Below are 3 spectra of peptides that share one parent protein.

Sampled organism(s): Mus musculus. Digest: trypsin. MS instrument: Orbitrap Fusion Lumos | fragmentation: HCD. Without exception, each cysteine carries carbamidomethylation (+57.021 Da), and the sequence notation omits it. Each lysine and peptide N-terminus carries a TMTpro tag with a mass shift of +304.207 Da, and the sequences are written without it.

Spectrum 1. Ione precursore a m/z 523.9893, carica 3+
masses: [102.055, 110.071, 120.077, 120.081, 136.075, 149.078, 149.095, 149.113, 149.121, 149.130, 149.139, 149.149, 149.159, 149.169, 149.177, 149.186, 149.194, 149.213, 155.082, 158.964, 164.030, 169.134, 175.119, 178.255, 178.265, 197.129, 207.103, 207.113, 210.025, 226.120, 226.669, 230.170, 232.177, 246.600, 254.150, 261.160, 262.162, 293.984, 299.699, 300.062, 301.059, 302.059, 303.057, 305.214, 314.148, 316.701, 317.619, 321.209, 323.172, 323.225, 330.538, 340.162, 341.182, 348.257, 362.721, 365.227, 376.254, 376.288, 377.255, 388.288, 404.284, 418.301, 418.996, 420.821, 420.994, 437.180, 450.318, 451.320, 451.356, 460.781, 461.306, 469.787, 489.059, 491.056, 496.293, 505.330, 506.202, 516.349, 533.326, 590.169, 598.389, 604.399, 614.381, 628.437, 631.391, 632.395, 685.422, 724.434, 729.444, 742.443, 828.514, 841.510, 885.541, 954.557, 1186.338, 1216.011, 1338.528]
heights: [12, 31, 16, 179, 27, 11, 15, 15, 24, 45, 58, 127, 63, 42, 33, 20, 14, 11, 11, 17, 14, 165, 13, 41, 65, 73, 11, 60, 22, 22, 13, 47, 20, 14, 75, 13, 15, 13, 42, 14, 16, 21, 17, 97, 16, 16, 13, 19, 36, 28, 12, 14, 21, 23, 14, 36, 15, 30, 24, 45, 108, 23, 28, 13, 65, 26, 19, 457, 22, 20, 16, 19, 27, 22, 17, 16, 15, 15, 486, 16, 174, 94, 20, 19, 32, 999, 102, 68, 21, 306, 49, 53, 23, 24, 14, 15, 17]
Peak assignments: 451.320 = y1, 598.389 = y2, 299.699 = y2++, 685.422 = y3, 742.443 = y4, 841.510 = y5, 469.787 = y6++, 404.284 = b1, 533.326 = b2, 632.395 = b3, 729.444 = b4, 828.514 = b5, 885.541 = b6, 724.434 = y4-H2O, 362.721 = y4-H2O++, 460.781 = y6-H2O++, 614.381 = b3-H2O, 954.557 = b7-H2O, 376.288 = a1, 505.330 = a2, 604.399 = a3, 169.134 = int VP-CO, 197.129 = int VP, 254.150 = int PVG, 341.182 = int PVGS, 102.055 = E immonium, 120.081 = F immonium, 305.214 = whole tag
Sequence: VEVPVGSFK (99%)

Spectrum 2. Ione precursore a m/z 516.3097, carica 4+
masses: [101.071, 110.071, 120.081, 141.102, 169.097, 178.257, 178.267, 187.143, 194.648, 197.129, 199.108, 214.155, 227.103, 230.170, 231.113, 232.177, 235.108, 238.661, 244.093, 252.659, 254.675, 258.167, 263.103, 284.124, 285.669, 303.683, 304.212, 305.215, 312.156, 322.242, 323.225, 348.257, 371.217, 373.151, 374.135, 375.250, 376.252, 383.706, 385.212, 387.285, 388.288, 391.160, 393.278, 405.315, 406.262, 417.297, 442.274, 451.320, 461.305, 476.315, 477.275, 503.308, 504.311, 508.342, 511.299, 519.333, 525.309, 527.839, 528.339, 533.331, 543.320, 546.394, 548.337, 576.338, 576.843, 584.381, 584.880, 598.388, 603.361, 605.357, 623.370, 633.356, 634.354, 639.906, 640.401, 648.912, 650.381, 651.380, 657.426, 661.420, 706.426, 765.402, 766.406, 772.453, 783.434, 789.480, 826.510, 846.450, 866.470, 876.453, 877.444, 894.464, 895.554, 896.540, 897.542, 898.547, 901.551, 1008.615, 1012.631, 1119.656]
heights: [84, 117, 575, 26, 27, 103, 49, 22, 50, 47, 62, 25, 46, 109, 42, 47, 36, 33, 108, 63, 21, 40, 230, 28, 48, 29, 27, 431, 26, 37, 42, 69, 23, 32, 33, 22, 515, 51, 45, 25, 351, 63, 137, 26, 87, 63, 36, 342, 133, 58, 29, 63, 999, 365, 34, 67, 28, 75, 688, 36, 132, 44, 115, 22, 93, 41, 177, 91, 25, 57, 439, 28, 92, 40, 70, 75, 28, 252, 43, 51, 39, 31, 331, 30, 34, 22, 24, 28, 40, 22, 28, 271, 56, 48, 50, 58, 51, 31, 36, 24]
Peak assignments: 451.320 = y1, 508.342 = y2, 254.675 = y2++, 623.370 = y3, 528.339 = y4++, 584.880 = y5++, 648.912 = y6++, 706.426 = y7++, 376.252 = b1, 504.311 = b2, 651.380 = b3, 766.406 = b4, 894.464 = b5, 605.357 = y3-H2O, 519.333 = y4-H2O++, 639.906 = y6-H2O++, 640.401 = y6-NH3++, 634.354 = b3-NH3, 876.453 = b5-H2O, 877.444 = b5-NH3, 348.257 = a1, 476.315 = a2, 866.470 = a5, 235.108 = int FD-CO, 244.093 = int DQ, 263.103 = int FD, 391.160 = int QFD, 546.394 = int LK, 548.337 = int KD, 661.420 = int LKD, 789.480 = int DQLK, 101.071 = Q immonium, 120.081 = F immonium, 305.215 = whole tag
Sequence: AQFDQLKDGK (99%)

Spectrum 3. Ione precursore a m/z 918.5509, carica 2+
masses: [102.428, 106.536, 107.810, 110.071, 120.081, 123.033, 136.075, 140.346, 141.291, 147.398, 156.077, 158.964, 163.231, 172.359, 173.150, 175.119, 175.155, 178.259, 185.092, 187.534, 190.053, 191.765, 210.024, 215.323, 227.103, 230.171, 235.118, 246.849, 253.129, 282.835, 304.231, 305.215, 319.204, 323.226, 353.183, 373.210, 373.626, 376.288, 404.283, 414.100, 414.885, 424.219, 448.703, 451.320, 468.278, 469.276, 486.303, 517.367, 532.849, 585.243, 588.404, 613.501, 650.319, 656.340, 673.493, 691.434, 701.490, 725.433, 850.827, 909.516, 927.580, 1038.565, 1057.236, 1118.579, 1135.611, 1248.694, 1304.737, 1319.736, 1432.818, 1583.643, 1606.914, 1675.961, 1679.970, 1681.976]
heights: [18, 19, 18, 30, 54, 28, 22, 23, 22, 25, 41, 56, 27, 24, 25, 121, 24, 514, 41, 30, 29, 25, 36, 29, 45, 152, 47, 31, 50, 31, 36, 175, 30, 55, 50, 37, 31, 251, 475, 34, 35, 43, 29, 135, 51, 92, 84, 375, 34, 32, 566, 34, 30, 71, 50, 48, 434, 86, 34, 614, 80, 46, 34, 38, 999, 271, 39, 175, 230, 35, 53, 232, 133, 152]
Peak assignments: 175.119 = y1, 486.303 = y4, 725.433 = y7, 909.516 = y9, 1038.565 = y10, 1135.611 = y11, 1248.694 = y12, 1319.736 = y13, 1432.818 = y14, 404.283 = b1, 517.367 = b2, 588.404 = b3, 701.490 = b4, 927.580 = b6, 469.276 = y4-NH3, 1118.579 = y11-NH3, 376.288 = a1, 673.493 = a4, 185.092 = int PS, 227.103 = int PE, 353.183 = int PSPA, 424.219 = int PSPAA, 305.215 = whole tag
Sequence: VLALPEPSPAAPTLR (99%)

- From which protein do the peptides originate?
  Plectin (Plec, Q9QXS1).